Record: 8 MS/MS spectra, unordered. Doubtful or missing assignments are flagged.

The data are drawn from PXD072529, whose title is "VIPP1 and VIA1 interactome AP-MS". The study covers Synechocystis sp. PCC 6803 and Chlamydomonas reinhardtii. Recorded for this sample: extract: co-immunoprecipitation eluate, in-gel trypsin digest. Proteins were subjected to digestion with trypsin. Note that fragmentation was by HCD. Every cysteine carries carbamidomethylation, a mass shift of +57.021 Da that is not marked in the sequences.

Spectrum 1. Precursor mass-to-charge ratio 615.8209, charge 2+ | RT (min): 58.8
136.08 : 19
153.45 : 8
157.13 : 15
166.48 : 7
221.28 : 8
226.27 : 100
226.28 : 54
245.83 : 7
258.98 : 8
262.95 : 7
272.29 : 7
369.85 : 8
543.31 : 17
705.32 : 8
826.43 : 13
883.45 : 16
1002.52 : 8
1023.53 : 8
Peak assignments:
136.08,immonium Y
157.13,a2
543.31,y5
826.43,y8
883.45,y9
Sequence: ALYGPDAPIADK [high]
Modified residues: none
Taxon: Chlamydomonas reinhardtii
Measured neutral mass: 1229.627 Da

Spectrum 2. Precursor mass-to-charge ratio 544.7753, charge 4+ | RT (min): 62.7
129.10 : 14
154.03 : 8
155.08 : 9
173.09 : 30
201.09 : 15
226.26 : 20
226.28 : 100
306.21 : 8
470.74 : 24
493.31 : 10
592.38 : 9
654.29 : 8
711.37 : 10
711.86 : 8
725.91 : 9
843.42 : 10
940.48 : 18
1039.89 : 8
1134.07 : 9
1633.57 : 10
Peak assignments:
129.10,y1-H2O
173.09,a2
201.09,b2
470.74,y7^2
493.31,int(PKPGL)
592.38,int(PKPGLV)
711.37,y12^2
843.42,y6
940.48,y7
Sequence: AEEEAPKPGLVDPYEEFKK [low]
Measured neutral mass: 2175.072 Da

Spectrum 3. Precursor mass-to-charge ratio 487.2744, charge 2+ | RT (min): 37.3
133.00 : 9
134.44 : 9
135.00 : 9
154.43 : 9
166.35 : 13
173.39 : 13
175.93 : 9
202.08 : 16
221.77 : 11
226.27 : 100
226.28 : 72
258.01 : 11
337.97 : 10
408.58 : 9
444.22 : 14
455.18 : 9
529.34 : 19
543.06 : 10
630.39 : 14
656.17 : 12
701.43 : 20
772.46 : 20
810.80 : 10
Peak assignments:
202.08,b2
529.34,y5
630.39,y6
701.43,y7
772.46,y8
Sequence: NSAATGIAIR [high]
Modified residues: none
Taxon: Chlamydomonas reinhardtii
Measured neutral mass: 972.534 Da

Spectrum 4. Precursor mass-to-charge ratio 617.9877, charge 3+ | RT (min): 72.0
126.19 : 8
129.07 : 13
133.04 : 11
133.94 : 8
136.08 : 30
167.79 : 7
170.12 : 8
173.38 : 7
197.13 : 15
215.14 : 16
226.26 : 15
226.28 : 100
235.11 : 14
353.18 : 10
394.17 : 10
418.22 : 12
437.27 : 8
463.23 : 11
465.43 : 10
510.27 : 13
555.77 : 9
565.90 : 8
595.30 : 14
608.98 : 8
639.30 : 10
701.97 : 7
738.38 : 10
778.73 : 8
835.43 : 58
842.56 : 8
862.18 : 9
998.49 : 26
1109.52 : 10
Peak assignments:
136.08,immonium Y
197.13,int(PV)
215.14,a2
353.18,b3-H2O
418.22,y7^2
463.23,int(PVEH)
510.27,y4
595.30,b5-H2O
639.30,y5
738.38,y6
835.43,y7
998.49,y8
1109.52,y9-NH3
Sequence: ELQELIQYPVEHPEK [high]
Modified residues: none
Taxon: Chlamydomonas reinhardtii
Measured neutral mass: 1850.941 Da

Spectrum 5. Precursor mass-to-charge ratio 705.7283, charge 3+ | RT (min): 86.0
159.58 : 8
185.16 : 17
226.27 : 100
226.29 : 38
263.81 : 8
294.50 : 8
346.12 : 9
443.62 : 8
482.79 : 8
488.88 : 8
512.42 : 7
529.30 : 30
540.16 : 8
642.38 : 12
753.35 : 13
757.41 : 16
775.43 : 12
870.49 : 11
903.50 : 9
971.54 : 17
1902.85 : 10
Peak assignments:
185.16,a2
529.30,y5
642.38,y6
757.41,y7
775.43,b7
870.49,y8
903.50,b8
971.54,y9
Sequence: IVKDFTAQIQTLDIPGEVK [high]
Modified residues: none
Measured neutral mass: 2114.163 Da

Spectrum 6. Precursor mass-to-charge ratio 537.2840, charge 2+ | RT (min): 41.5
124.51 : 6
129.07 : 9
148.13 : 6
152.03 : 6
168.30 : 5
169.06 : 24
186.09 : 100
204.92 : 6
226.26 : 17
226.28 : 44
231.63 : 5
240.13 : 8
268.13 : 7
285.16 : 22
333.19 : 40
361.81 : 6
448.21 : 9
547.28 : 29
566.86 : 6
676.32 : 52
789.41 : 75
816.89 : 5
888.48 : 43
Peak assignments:
169.06,b2-NH3
186.09,b2
268.13,b3-NH3
285.16,b3
333.19,y3
448.21,y4
547.28,y5
676.32,y6
789.41,y7
888.48,y8
Sequence: GQVLEVDGTR [very high]
Modified residues: none
Taxon: Chlamydomonas reinhardtii
Measured neutral mass: 1072.553 Da

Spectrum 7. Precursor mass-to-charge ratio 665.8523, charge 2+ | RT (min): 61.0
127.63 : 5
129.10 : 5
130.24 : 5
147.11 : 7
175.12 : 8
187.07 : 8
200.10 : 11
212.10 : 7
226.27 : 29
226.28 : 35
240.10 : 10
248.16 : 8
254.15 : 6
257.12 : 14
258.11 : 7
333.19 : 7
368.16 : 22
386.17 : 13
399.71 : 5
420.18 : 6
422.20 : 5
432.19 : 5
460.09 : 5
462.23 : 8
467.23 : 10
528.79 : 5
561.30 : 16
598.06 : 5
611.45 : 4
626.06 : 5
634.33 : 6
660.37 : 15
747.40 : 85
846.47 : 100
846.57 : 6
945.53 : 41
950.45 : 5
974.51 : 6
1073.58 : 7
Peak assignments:
175.12,y1
187.07,b2
200.10,int(AQ)
240.10,b3-H2O
257.12,int(GAQ)
258.11,b3
333.19,y3
368.16,b4-H2O
386.17,b4
462.23,y4
467.23,b5-H2O
528.79,y10-NH3^2
561.30,y5
660.37,y6
747.40,y7
846.47,y8
945.53,y9
Sequence: EGAQVVSVVESAR [very high]
Modified residues: none
Taxon: Chlamydomonas reinhardtii
Measured neutral mass: 1329.690 Da

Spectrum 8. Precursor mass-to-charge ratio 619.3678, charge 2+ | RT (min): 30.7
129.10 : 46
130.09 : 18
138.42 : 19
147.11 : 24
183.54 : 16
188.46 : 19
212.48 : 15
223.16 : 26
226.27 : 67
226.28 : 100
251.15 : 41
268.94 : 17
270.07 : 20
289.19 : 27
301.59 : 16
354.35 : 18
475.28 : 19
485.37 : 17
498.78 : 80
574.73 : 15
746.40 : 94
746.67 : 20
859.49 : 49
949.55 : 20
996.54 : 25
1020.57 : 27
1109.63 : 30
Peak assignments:
129.10,y1-H2O
130.09,y1-NH3
147.11,y1
223.16,int(LH-CO)
251.15,int(LH)
289.19,y3
475.28,b8^2
498.78,y9^2
746.40,y7
859.49,y8
949.55,b8
996.54,y9
1020.57,b9
1109.63,y10
Sequence: KLHISELQAAK [very high]
Modified residues: none
Taxon: Chlamydomonas reinhardtii
Measured neutral mass: 1236.721 Da